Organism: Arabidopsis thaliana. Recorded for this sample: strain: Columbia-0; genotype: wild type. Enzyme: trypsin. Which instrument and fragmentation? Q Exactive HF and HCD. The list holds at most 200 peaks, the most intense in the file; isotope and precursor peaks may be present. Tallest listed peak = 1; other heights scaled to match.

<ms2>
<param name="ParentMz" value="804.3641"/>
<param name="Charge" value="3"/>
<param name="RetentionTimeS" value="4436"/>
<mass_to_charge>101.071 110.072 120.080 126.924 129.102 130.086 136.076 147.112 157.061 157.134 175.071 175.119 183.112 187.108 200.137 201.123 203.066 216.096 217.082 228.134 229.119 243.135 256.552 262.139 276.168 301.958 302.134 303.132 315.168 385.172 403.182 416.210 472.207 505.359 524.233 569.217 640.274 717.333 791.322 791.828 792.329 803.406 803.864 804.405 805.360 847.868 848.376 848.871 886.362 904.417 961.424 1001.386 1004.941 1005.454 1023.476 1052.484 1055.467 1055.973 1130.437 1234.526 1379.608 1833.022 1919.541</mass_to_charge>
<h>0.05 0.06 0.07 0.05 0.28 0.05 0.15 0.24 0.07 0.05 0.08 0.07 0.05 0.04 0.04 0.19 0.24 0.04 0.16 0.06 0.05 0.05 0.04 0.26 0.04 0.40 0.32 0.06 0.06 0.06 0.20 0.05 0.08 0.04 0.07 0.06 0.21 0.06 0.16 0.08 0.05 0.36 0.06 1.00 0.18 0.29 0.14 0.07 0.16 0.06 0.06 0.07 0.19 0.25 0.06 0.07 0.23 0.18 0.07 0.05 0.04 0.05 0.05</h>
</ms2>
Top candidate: SDVTSNILGSGLHEN(+0.98)GGTM(+15.99)FDDK 99%
Modified residues: deamidation on N15 and oxidation on M19
Chemical formula: C99H155N27O41S
Monoisotopic mass: 2410.0594 Da
Precursor mass error: +4.6 ppm
Explained intensity: 54%
Bond coverage: 13 of 22
Neutral mass: 2410.070 Da
Residues whose order the peaks leave open: S1-D2, G9-H13, G16-M19, F20-D21
Peak annotations: 110.07 [Imm-H], 120.08 [Imm-F], 129.10 [y1-H2O+], 130.09 [y1-NH3+], 147.11 [y1+], 175.07 [a2+], 183.11 [int VT-H2O], 200.14 [int NI-CO], 201.12 [int VT], 203.07 [b2+], 216.10 [int GGT], 228.13 [int NI], 262.14 [y2+], 302.13 [b3+], 315.17 [int SNI], 385.17 [b4-H2O+], 403.18 [b4+], 416.21 [int TSNI], 472.21 [b5-H2O+], 524.23 [y4+], 717.33 [b7+], 791.32 [y15++], 791.83 [y15++ 13C], 792.33 [y15++ 13C2], 847.87 [y16++], 848.38 [y16++ 13C], 848.87 [y16++ 13C2], 886.36 [y8+], 904.42 [y17++], 961.42 [y18++], 1001.39 [y9+], 1004.94 [y19++], 1023.48 [y20-CH4SO++], 1055.47 [y20++], 1055.97 [y20++ 13C], 1130.44 [y10+]